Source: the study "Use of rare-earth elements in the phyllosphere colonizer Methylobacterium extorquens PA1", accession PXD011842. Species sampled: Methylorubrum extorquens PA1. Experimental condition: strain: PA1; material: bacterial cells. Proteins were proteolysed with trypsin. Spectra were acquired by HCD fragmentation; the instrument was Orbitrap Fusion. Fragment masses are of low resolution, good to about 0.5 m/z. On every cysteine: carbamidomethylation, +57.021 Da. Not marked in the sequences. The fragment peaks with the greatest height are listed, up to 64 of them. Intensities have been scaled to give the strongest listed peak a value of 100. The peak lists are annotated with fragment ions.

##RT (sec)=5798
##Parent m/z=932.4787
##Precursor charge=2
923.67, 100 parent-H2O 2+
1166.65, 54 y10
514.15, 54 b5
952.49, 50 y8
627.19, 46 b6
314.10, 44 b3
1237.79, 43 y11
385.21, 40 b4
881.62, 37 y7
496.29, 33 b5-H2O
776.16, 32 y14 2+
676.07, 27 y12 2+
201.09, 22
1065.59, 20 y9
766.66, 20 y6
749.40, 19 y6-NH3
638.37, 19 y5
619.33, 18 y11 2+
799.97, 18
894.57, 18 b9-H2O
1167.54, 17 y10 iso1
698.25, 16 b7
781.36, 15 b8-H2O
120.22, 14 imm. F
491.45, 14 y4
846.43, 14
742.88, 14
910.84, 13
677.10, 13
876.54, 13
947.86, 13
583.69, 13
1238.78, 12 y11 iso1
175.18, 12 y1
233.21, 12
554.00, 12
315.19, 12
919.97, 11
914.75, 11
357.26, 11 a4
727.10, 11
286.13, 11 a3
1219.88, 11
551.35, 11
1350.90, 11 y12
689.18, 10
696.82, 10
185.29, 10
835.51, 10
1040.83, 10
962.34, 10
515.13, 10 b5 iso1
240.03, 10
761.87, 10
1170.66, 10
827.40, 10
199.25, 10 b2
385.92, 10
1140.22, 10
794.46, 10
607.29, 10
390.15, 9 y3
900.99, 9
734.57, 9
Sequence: (fo)-LGDAELATLADKFTQSR (confidence 0.90)
Modified residues: formylation on the N-terminus
Molecular formula: C80H130N22O29
Precursor neutral mass: 1862.943 Da